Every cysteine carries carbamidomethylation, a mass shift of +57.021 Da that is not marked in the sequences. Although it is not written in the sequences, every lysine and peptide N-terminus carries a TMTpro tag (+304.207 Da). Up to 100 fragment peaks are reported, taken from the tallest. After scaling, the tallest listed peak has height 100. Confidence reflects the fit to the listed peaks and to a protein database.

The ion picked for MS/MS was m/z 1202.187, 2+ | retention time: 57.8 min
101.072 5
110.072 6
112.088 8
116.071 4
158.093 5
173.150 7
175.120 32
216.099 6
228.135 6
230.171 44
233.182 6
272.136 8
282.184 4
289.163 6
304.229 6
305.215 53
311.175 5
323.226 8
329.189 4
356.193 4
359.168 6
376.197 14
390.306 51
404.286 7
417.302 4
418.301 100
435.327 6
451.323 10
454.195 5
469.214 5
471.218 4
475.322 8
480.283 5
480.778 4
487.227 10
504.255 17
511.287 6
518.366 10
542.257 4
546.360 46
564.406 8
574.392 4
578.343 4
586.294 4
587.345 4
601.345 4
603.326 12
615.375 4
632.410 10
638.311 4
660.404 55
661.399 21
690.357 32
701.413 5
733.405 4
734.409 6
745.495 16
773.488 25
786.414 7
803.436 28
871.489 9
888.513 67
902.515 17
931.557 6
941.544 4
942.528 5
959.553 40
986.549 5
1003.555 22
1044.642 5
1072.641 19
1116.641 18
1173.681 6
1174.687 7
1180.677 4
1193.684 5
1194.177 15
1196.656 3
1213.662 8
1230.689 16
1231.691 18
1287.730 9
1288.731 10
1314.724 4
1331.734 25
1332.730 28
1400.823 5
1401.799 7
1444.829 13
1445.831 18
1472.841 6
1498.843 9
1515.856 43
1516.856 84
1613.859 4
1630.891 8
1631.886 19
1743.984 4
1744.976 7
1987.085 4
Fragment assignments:
y1 175.120
y2 289.163
y3 376.197
y4 504.255
y5 603.326
y6 690.357
y7 803.436
y8 902.515
y9 1003.555
y10 1116.641
y11 1230.689
y12 1331.734
y13 1444.829
y14 1515.856
y15 1630.891
y16 1743.984
b1 418.301
b2 546.360
b3 660.404
b4 773.488
b5 888.513
b6 959.553
b7 1072.641
b8 1173.681
b9 1287.730
b10 1400.823
y1-NH3 158.093
y2-NH3 272.136
y3-NH3 359.168
y4-NH3 487.227
y5-NH3 586.294
y7-NH3 786.414
y11-NH3 1213.662
y12-NH3 1314.724
y14-NH3 1498.843
y15-NH3 1613.859
b5-NH3 871.489
b6-H2O 941.544
b6-NH3 942.528
a1 390.306
a2 518.366
a3 632.410
a4 745.495
a6 931.557
a7 1044.642
precursor-NH3(2+) 1193.684
internal TN 216.099
internal NL 228.135
internal QNL 356.193
immonium Q 101.072
immonium R-NH3 112.088
intact tag 305.215
b8 iso1 1174.687
y11 iso1 1231.691
b9 iso1 1288.731
y12 iso1 1332.730
y13 iso1 1445.831
y16 iso1 1744.976
Possible sequences: {"LQNLDALTNLTVLSVQSNR": "99%"}
Modified residues: only the fixed ones
Formula: C97[13C]7H180N28[15N]2O34
Intensity explained: 73%
Protein: Protein phosphatase 1 regulatory subunit 7 (Ppp1r7, Q3UM45)
Protein positions: 224-242
Taxon: Mus musculus

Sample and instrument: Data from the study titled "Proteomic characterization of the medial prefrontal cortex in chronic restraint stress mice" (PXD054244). Origin (species): Mus musculus. Digestion protease: trypsin. Measured on Orbitrap Fusion Lumos.